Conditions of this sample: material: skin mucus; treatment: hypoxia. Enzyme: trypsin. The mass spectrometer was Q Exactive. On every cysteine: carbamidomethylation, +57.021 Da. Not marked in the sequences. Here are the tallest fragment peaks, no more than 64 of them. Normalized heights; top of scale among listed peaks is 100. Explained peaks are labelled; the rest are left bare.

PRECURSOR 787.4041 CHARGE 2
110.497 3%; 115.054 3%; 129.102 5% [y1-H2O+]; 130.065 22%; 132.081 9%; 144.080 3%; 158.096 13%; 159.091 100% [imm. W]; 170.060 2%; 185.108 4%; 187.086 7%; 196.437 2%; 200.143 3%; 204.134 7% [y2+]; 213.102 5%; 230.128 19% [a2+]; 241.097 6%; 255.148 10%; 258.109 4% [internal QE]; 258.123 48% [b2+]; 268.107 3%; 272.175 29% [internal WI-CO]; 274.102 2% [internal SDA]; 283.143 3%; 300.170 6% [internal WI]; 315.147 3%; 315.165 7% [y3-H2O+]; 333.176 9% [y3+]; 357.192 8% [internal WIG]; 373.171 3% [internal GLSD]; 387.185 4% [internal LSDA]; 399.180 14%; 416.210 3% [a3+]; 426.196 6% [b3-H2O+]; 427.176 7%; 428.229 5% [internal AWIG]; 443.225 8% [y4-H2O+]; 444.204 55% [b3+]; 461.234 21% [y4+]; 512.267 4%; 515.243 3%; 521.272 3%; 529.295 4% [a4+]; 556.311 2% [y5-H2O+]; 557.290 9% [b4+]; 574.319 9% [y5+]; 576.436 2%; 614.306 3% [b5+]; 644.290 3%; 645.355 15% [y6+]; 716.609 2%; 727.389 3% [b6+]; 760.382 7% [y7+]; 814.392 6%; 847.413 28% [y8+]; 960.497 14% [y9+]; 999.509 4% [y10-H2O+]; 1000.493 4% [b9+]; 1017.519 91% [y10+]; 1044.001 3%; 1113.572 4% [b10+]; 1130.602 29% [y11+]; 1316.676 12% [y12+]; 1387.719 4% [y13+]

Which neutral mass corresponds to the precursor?
1572.794 Da, obtained as 2 × (m/z − 1.00728).

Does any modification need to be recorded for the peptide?
No, none to report.

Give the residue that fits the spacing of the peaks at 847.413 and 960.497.
The gap is 113.084, which matches leucine or isoleucine (L/I), residue mass 113.084.

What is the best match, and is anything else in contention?
WAWIGLSDAIQEGK (99%)

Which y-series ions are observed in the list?
y2, y3, y4, y5, y6, y7, y8, y9, y10, y11, y12 and y13.

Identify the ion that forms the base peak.
The identity of the m/z 159.091 peak is imm. W: the immonium ion of tryptophan.

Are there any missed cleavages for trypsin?
None present.